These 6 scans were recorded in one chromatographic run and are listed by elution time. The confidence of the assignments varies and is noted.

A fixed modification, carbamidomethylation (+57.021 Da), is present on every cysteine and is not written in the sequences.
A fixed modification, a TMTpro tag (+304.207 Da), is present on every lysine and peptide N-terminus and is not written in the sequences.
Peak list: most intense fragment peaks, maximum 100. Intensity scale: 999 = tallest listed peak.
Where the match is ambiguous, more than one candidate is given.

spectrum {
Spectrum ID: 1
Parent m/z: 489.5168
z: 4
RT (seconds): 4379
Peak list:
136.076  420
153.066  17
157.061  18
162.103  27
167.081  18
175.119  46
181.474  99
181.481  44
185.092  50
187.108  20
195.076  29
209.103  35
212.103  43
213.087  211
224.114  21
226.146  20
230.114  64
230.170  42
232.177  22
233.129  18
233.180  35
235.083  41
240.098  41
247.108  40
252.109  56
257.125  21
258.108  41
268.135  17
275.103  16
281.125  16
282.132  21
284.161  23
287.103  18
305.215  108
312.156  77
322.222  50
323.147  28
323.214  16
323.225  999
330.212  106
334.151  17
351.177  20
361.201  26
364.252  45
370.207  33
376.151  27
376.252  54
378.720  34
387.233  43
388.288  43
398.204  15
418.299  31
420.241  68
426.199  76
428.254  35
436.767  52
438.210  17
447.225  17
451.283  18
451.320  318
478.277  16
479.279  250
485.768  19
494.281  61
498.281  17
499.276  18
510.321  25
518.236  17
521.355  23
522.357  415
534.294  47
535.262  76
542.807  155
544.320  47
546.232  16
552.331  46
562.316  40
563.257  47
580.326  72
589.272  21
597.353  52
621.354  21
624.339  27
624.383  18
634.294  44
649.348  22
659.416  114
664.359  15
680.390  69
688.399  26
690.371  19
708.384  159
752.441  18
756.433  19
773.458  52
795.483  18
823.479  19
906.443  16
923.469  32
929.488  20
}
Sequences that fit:
- SSTQYPDVNHAK [0.99]
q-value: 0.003; Cleavage: one end was not made by the enzyme
Fragment annotation: 136.076 Imm-Y, 185.092 internal PD-CO, 209.103 internal HA, 212.103 internal TQ-H2O, 213.087 internal PD, 224.114 internal NH-CO, 230.114 internal TQ, 252.109 internal NH, 305.215 intact tag, 312.156 internal PDV, 323.147 internal NHA, 330.212 y(3)²⁺, 351.177 internal VNH, 364.252 a(1), 376.151 internal YPD, 378.720 y(4)-NH3²⁺, 387.233 y(4)²⁺, 426.199 internal PDVN, 428.254 y(5)-NH3²⁺, 436.767 y(5)²⁺, 451.283 a(2), 451.320 y(1), 479.279 b(2), 485.768 y(6)-NH3²⁺, 494.281 y(6)²⁺, 522.357 y(2), 534.294 y(7)-NH3²⁺, 542.807 y(7)²⁺, 552.331 a(3), 562.316 b(3)-H2O, 563.257 internal PDVNH, 580.326 b(3), 624.339 y(8)²⁺, 634.294 internal PDVNHA, 659.416 y(3), 680.390 a(4), 690.371 b(4)-H2O, 708.384 b(4), 756.433 y(4)-NH3, 773.458 y(4)

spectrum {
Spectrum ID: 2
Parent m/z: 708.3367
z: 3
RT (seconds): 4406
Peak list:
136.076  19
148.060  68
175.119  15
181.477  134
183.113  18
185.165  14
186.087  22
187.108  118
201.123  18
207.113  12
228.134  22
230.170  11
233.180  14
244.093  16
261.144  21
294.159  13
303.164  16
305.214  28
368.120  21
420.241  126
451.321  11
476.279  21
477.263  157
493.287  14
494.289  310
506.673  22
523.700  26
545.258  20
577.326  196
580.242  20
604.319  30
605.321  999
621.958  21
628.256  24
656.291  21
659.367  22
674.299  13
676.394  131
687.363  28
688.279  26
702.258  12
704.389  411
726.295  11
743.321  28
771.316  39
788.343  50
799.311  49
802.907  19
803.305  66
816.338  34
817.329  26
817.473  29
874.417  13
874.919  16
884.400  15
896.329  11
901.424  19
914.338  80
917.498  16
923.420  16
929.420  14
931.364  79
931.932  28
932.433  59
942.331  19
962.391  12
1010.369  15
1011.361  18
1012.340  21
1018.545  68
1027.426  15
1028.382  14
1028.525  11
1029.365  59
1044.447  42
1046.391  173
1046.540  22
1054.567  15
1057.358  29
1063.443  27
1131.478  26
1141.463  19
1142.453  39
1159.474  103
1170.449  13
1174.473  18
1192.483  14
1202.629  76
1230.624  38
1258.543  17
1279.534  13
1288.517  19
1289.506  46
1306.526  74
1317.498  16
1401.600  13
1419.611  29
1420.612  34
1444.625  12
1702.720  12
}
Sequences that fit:
- DGQVINETS[-18.0106]QHHDDLE [0.65]
- DGQVINET[-18.0106]SQHHDDLE [0.20]
Fragment annotation under the best match: 148.060 y(1), 186.087 internal GQ, 228.134 internal QV, 244.093 internal NE, 261.144 y(2), 305.214 intact tag, 368.120 internal HDD, 420.241 b(1), 477.263 b(2), 577.326 a(3), 605.321 b(3), 628.256 y(5), 676.394 a(4), 687.363 b(4)-NH3, 704.389 b(4), 817.473 b(5), 874.417 b(13)²⁺, 874.919 b(13)²⁺ M+1, 923.420 b(14)-NH3²⁺, 931.932 b(14)²⁺, 932.433 b(14)²⁺ M+1, 962.391 y(8), 1063.443 y(9), 1174.473 y(10)-H2O, 1192.483 y(10), 1202.629 a(9), 1230.624 b(9), 1288.517 y(11)-H2O, 1289.506 y(11)-NH3, 1306.526 y(11), 1401.600 y(12)-H2O, 1419.611 y(12), 1420.612 y(12) M+1

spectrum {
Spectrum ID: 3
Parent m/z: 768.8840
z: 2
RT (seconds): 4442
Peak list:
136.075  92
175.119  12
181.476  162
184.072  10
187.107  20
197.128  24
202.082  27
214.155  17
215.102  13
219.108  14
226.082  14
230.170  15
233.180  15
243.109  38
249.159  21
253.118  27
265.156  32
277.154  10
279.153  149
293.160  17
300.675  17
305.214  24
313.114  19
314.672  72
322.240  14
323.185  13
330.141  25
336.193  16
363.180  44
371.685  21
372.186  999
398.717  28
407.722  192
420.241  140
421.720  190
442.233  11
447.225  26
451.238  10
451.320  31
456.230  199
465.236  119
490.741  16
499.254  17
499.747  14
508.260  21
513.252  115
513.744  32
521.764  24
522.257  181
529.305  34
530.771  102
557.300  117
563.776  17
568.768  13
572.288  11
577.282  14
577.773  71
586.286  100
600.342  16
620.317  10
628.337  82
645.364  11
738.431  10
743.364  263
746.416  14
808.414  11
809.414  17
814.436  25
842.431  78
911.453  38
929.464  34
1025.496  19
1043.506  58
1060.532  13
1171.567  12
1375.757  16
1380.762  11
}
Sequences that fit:
- DHADVSNQLYA [0.99]
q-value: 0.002; Cleavage: one end was not made by the enzyme
Fragment annotation: 136.075 Imm-Y, 184.072 internal SN-H2O, 187.107 internal VS, 202.082 internal SN, 215.102 internal DV, 243.109 internal NQ, 249.159 internal LY-CO, 253.118 y(2), 277.154 internal LY, 305.214 intact tag, 330.141 internal SNQ, 420.241 b(1), 421.720 b(5)²⁺, 456.230 b(6)-H2O²⁺, 465.236 b(6)²⁺, 513.252 b(7)-H2O²⁺, 513.744 b(7)-NH3²⁺, 522.257 b(7)²⁺, 529.305 a(2), 557.300 b(2), 577.282 b(8)-H2O²⁺, 577.773 b(8)-NH3²⁺, 586.286 b(8)²⁺, 600.342 a(3), 628.337 b(3), 743.364 b(4), 814.436 a(5), 842.431 b(5), 911.453 b(6)-H2O, 929.464 b(6), 1025.496 b(7)-H2O, 1043.506 b(7), 1171.567 b(8)

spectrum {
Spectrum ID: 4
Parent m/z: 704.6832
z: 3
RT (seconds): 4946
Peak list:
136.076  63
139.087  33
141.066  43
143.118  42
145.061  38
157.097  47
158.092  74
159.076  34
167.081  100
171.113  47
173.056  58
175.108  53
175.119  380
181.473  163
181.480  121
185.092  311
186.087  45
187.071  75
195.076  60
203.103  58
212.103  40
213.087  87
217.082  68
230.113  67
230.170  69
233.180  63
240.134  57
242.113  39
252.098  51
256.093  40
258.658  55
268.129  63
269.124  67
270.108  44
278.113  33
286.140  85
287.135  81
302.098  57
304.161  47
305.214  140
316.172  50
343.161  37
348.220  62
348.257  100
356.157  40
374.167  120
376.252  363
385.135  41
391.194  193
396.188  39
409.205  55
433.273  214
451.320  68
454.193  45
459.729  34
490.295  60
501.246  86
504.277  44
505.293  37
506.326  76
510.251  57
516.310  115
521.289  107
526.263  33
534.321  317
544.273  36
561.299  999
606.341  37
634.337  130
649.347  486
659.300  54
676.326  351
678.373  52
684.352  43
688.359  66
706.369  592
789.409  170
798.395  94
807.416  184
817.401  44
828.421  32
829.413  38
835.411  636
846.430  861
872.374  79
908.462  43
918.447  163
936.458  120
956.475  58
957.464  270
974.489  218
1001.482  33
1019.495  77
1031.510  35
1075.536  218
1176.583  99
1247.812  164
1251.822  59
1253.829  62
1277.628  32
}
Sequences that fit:
- AGTDGETTTQGLDGLSER [0.99]
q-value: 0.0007; Cleavage: one end was not made by the enzyme
Fragment annotation: 141.066 internal GT-H2O, 143.118 internal GL-CO, 145.061 internal DG-CO, 158.092 y(1)-NH3, 159.076 internal GT, 171.113 internal GL, 173.056 internal DG, 175.108 internal TT-CO, 175.119 y(1), 185.092 internal TT-H2O, 186.087 internal QG, 187.071 internal GE, 203.103 internal TT, 212.103 internal TQ-H2O, 217.082 internal TD, 230.113 internal TQ, 286.140 internal GLD, 287.135 y(2)-NH3, 302.098 internal DGE, 304.161 y(2), 305.214 intact tag, 343.161 internal GLDG, 348.257 a(1), 374.167 y(3)-NH3, 376.252 b(1), 391.194 y(3), 433.273 b(2), 504.277 y(4), 506.326 a(3), 516.310 b(3)-H2O, 534.321 b(3), 544.273 y(5)-NH3, 561.299 y(5), 649.347 b(4), 659.300 y(6)-NH3, 676.326 y(6), 678.373 a(5), 688.359 b(5)-H2O, 706.369 b(5), 789.409 y(7), 807.416 a(6), 817.401 b(6)-H2O, 828.421 y(8)-H2O, 829.413 y(8)-NH3, 835.411 b(6), 846.430 y(8), 908.462 a(7), 918.447 b(7)-H2O, 936.458 b(7), 956.475 y(9)-H2O, 957.464 y(9)-NH3, 974.489 y(9), 1019.495 b(8)-H2O, 1075.536 y(10), 1176.583 y(11), 1277.628 y(12)

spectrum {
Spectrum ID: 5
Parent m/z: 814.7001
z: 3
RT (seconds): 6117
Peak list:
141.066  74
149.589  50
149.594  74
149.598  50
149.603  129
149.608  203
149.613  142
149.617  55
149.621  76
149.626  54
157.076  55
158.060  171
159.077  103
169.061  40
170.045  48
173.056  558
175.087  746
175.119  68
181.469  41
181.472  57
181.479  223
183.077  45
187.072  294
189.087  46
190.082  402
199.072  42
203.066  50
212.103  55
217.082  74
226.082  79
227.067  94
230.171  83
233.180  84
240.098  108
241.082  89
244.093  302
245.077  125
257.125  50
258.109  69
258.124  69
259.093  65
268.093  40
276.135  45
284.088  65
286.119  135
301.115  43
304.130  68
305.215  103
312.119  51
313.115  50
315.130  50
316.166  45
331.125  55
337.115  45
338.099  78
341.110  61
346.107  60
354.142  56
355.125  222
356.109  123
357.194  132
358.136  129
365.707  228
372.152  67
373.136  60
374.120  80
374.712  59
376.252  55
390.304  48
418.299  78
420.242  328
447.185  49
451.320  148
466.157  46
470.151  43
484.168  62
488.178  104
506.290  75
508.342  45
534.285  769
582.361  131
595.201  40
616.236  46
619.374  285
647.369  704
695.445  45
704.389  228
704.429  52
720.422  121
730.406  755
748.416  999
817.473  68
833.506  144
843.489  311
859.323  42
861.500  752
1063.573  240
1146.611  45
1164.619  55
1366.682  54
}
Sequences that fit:
- DNLTLW[+15.9949]TSDQQDEEAGEGN [0.90]
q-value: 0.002
Fragment annotation: 159.077 internal GE-CO, 169.061 internal GE-H2O, 173.056 y(2)-NH3, 187.072 internal GE, 189.087 internal TS, 190.082 y(2), 203.066 internal SD, 217.082 internal DE-CO, 227.067 internal DE-H2O, 240.098 internal EAG-H2O, 241.082 internal EE-H2O, 244.093 internal DQ, 245.077 internal DE, 257.125 internal QQ, 258.109 internal EAG, 259.093 internal EE, 276.135 internal W[+15.9949]T-CO, 286.119 internal W[+15.9949]T-H2O, 301.115 y(3)-H2O, 304.130 internal W[+15.9949]T, 305.215 intact tag, 313.115 internal SDQ-H2O, 315.130 internal AGEG, 316.166 internal LW[+15.9949], 331.125 internal SDQ, 355.125 internal QDE-H2O, 356.109 internal DEE-H2O, 358.136 y(4)-H2O, 372.152 internal DQQ, 373.136 internal QDE, 374.120 internal DEE, 420.242 b(1), 447.185 y(5), 506.290 a(2), 534.285 b(2), 619.374 a(3), 647.369 b(3), 720.422 a(4), 730.406 b(4)-H2O, 748.416 b(4), 833.506 a(5), 843.489 b(5)-H2O, 861.500 b(5), 1063.573 b(6), 1146.611 b(7)-H2O, 1164.619 b(7), 1366.682 b(9)

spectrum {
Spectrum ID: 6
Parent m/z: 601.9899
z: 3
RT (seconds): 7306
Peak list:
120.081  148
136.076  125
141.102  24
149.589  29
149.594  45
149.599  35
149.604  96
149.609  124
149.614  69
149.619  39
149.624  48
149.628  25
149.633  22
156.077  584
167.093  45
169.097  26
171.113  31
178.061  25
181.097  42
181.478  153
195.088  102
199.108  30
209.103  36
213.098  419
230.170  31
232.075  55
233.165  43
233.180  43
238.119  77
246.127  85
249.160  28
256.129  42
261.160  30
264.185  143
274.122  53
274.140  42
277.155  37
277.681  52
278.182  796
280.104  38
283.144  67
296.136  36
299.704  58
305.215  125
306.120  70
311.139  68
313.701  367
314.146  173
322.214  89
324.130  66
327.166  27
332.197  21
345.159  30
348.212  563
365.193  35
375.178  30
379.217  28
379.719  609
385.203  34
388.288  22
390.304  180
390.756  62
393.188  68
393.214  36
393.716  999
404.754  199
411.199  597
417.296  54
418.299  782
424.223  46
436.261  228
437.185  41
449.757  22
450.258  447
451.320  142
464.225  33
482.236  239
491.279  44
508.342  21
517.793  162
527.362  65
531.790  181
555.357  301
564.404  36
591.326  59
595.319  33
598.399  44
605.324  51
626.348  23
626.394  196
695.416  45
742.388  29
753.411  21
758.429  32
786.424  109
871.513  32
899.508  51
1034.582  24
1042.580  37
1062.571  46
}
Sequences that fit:
- IHACLYFIAPTGH [0.99]
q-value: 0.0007; Cleavage: one end was not made by the enzyme
Fragment annotation: 120.081 Imm-F, 136.076 Imm-Y, 141.102 internal AP-CO, 156.077 y(1), 169.097 internal AP, 171.113 internal PT-CO, 181.097 internal PT-H2O, 195.088 y(2)-H2O, 199.108 internal PT, 209.103 internal HA, 213.098 y(2), 232.075 internal AC, 233.165 internal FI-CO, 238.119 internal PTG-H2O, 246.127 internal CL-CO, 249.160 internal LY-CO, 256.129 internal PTG, 261.160 internal FI, 274.122 internal CL, 277.155 internal LY, 278.182 b(2)²⁺, 283.144 internal YF-CO, 296.136 y(3)-H2O, 305.215 intact tag, 311.139 internal YF, 313.701 b(3)²⁺, 314.146 y(3), 327.166 internal APTG, 332.197 internal FIA, 345.159 internal ACL, 390.304 a(1), 393.188 y(4)-H2O, 393.716 b(4)²⁺, 411.199 y(4), 418.299 b(1), 424.223 internal LYF, 437.185 internal CLY, 450.258 b(5)²⁺, 464.225 y(5)-H2O, 482.236 y(5), 527.362 a(2), 531.790 b(6)²⁺, 555.357 b(2), 595.319 y(6), 598.399 a(3), 605.324 b(7)²⁺, 626.394 b(3), 742.388 y(7), 758.429 a(4), 786.424 b(4), 871.513 a(5), 899.508 b(5), 1034.582 a(6), 1062.571 b(6)

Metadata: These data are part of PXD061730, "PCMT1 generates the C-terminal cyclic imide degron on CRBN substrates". Organisms in this study: Homo sapiens and Mus musculus. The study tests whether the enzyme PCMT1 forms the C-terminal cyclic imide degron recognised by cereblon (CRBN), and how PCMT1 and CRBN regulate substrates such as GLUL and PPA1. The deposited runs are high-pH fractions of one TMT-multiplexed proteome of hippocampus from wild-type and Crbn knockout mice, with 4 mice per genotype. The peptides result from digestion with trypsin. Instrument: Orbitrap Eclipse, HCD.